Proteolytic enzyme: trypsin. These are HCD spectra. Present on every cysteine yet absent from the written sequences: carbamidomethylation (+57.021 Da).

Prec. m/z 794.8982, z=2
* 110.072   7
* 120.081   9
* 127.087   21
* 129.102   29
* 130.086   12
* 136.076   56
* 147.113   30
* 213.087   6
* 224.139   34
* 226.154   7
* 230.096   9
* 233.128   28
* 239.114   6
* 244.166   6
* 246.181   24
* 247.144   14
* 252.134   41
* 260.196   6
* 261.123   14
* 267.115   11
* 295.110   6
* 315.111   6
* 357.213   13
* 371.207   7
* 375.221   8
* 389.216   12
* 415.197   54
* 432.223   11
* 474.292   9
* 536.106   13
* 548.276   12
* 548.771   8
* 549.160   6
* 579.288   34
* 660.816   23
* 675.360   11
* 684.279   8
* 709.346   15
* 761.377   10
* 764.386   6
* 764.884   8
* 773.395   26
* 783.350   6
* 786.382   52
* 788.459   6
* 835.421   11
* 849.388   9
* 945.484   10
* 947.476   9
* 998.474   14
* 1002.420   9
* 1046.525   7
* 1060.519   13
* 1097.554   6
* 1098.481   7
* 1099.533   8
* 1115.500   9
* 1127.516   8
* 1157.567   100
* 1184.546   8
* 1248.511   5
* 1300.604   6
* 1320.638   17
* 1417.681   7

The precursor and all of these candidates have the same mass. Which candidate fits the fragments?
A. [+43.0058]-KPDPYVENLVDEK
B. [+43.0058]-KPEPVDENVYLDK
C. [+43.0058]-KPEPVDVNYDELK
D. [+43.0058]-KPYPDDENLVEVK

D = [+43.0058]-KPYPDDENLVEVK.

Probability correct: 0.98
Assigned peaks: {"y1-H2O": 129.102, "y1-NH3": 130.086, "immonium Y": 136.076, "y1": 147.113, "internal PD": 213.087, "internal PY-CO": 233.128, "y2": 246.181, "b2-NH3": 252.134, "internal PY": 261.123, "y3-H2O": 357.213, "y3": 375.221, "b3-NH3": 415.197, "b3": 432.223, "y4": 474.292, "y10(2+)": 579.288, "y11(2+)": 660.816, "internal PDDENL": 684.279, "y12(2+)": 709.346, "precursor-NH3(2+)": 786.382, "y8": 945.484, "b8": 1002.420, "y9": 1060.519, "b9-NH3": 1098.481, "b9": 1115.500, "y10": 1157.567, "y11": 1320.638, "y12": 1417.681}